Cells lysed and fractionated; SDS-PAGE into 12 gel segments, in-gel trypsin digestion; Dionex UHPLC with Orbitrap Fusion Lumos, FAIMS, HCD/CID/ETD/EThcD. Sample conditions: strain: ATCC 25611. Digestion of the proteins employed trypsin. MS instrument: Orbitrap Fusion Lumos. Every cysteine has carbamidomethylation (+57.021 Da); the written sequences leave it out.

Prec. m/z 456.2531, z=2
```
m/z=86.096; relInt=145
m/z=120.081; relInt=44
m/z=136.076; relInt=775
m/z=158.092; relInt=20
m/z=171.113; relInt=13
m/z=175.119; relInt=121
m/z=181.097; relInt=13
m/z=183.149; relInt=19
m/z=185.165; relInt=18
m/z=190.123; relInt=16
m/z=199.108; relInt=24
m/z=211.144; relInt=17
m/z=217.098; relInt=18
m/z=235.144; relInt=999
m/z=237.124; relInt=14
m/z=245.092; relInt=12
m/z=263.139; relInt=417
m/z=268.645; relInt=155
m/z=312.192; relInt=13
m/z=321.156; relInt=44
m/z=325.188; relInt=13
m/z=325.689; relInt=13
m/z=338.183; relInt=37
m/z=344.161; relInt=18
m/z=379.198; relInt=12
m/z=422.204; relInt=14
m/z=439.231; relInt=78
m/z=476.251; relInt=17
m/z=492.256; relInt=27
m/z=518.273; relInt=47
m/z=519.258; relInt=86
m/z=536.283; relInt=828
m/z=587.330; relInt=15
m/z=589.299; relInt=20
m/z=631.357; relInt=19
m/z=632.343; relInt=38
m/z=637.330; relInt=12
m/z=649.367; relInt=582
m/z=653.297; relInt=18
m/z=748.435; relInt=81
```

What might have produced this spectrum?
YVLPTYR, 0.99

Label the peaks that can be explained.
- 235.14: a2
- 536.28: y4
- 136.08: imm(Y)
- 649.37: y5
- 263.14: b2
- 268.65: y4(2+)
- 86.10: imm(L/I)
- 175.12: y1
- 519.26: y4-NH3
- 748.44: y6
- 439.23: y3
- 518.27: y4-H2O
- 321.16: y2-NH3
- 632.34: y5-NH3
- 338.18: y2
- 199.11: int. PT
- 158.09: y1-NH3
- 631.36: y5-H2O
- 183.15: int. LP-CO
- 211.14: int. LP
- 422.20: y3-NH3
- 181.10: int. PT-H2O
- 171.11: int. PT-CO
- 325.19: y5(2+)
- 312.19: int. LPT

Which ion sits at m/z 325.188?
m/z 325.188 is assigned as y5(2+), that is, the last 5 residues (LPTYR), charge 2+.

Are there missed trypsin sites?
It has none.

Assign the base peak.
m/z 235.144 represents a2, namely the first 2 residues (YV), charge 1+, minus CO.